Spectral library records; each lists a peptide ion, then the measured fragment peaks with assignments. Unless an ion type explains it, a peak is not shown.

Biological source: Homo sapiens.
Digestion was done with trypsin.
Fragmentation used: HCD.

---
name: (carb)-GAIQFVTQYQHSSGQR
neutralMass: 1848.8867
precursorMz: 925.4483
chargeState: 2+
peaks:
  - [120.08, 83, "Imm-F"]
  - [136.08, 78, "Imm-Y"]
  - [172.07, 121, "b2"]
  - [175.12, 129, "y1"]
  - [242.15, 196, "internal-IQ"]
  - [248.14, 87, "internal-QF-CO"]
  - [257.16, 356, "a3"]
  - [276.13, 87, "internal-QF"]
  - [285.15, 712, "b3"]
  - [360.20, 68, "y3"]
  - [375.20, 82, "internal-QFV"]
  - [413.21, 393, "b4"]
  - [447.23, 127, "y4"]
  - [534.26, 256, "y5"]
  - [560.28, 440, "b5"]
  - [596.28, 69, "y10 2+"]
  - [659.35, 117, "b6"]
  - [671.32, 312, "y6"]
  - [719.35, 145, "y12 2+"]
  - [774.37, 71, "b14 2+"]
  - [774.87, 99, "y13-NH3 2+"]
  - [783.37, 88, "y13 2+"]
  - [799.38, 243, "y7"]
  - [839.92, 36, "y14 2+"]
  - [916.93, 173, "p-NH3 2+"]
  - [962.44, 398, "y8"]
  - [1073.47, 58, "y9-NH3"]
  - [1090.49, 313, "y9"]
  - [1173.53, 62, "y10-H2O"]
  - [1174.52, 81, "y10-NH3"]
  - [1191.55, 999, "y10"]
  - [1273.59, 88, "y11-NH3"]
  - [1290.61, 541, "y11"]
  - [1437.68, 498, "y12"]
  - [1548.72, 95, "y13-NH3"]
  - [1565.75, 305, "y13"]
Estimated confidence: very strong, 99%

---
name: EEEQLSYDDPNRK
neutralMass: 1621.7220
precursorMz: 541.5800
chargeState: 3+
peaks:
  - [136.08, 343, "Imm-Y"]
  - [213.09, 277, "internal-DP"]
  - [231.10, 178, "a2"]
  - [240.10, 253, "internal-EQ-H2O"]
  - [241.08, 528, "b2-H2O"]
  - [257.66, 333, "y4 2+"]
  - [258.11, 175, "internal-EQ"]
  - [370.13, 164, "b3-H2O"]
  - [454.22, 392, "y7 2+"]
  - [497.74, 999, "y8 2+"]
  - [514.31, 974, "y4"]
  - [554.28, 512, "y9 2+"]
  - [609.80, 344, "y10-NH3 2+"]
  - [673.82, 222, "y11-H2O 2+"]
  - [682.83, 131, "y11 2+"]
  - [744.36, 354, "y6"]
  - [994.47, 210, "y8"]
Estimated confidence: strong, 90%

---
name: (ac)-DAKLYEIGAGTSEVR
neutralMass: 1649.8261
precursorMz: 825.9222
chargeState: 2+
peaks:
  - [175.12, 202, "y1"]
  - [357.18, 999, "b3"]
  - [470.26, 253, "b4"]
  - [648.33, 192, "y6"]
  - [719.36, 177, "y7"]
  - [762.37, 141, "b6"]
  - [776.39, 881, "y8"]
  - [889.47, 389, "y9"]
  - [1018.51, 451, "y10"]
  - [1181.58, 708, "y11"]
  - [1294.66, 369, "y12"]
Estimated confidence: very strong, 98%